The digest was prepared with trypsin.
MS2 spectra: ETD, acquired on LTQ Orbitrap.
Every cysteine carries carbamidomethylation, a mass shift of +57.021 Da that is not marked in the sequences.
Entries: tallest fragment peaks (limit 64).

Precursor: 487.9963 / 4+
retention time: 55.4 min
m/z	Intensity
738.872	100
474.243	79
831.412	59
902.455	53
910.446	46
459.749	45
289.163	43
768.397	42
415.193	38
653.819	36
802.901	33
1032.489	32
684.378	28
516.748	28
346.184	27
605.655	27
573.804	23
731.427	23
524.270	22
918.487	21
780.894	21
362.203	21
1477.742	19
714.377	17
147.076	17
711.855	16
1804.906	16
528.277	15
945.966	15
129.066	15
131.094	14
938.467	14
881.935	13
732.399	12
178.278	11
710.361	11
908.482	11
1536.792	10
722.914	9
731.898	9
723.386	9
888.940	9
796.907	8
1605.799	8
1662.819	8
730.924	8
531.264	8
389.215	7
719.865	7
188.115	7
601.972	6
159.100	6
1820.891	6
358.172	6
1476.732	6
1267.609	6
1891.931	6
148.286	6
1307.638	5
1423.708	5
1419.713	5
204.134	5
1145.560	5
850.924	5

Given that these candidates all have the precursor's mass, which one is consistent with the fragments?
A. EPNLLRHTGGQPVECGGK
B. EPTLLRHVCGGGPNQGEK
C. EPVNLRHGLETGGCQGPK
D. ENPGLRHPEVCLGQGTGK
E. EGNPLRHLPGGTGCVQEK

Answer: D
Matched c and z fragment ions: 9 for A, 6 for B, 5 for C, 31 for D and 10 for E.

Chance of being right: 0.99
Peak labels:
738.872 c13++
474.243 z5
831.412 c15++
902.455 z17++
910.446 c17++
459.749 c8++
289.163 z3
768.397 z14++
415.193 c4
653.819 c11++
802.901 c14++
1032.489 z10
684.378 c6
516.748 z10++
346.184 z4
573.804 c10++
524.270 c9++
918.487 c8
362.203 y4
147.076 c1
711.855 z13++
1804.906 z17+H
528.277 c5
131.094 z1
881.935 c16++
710.361 c12++
1536.792 z14+H
796.907 z15++
531.264 z6
188.115 z2
601.972 z17+++
358.172 c3
1476.732 c13
1267.609 z12+H
1423.708 z13+H
1419.713 c12
204.134 y2
1145.560 y11